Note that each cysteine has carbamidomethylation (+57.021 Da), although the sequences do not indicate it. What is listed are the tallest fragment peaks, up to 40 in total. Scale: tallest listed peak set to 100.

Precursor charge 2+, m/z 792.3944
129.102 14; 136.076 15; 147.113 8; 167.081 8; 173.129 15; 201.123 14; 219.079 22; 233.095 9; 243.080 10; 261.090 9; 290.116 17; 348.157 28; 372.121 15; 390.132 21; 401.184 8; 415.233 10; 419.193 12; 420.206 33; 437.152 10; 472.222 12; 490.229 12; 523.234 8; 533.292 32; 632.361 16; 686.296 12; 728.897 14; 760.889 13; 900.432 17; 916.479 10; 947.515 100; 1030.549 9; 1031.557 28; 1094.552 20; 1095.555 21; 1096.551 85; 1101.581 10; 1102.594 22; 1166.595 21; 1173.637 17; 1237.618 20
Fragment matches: y1 at 147.113; y4 at 420.206; y5 at 533.292; y6 at 632.361; y9 at 947.515; y10 at 1094.552; b2 at 201.123; b3 at 348.157; b4 at 419.193; b5 at 490.229; y1-H2O at 129.102; y10-CH4SO at 1030.549; b4-H2O at 401.184; b5-H2O at 472.222; a2 at 173.129; int. M[+15.9949]AA at 290.116; int. PFAV at 415.233; int. M[+15.9949]AAM[+15.9949] at 437.152; y10 iso1 at 1095.555
Interpretation: SLM[+15.9949]AAM[+15.9949]PFAVIGSEK, confident
PTMs: oxidation on M3 and oxidation on M6
Intensity explained: 50%
Bond coverage: 9 of 14
Organism: Sordaria macrospora
Order taken from the database: S1-L2, P7-A9, G12-E14

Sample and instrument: Sampled organism(s): Sordaria macrospora. Recorded for this sample: strain: R19027 (wild type); genotype: wild type; genome: PRJNA391581; material: mycelium; time: 7 days; medium: BMM liquid medium; method: trypsin digestion, pH 8. The proteins were cleaved with trypsin.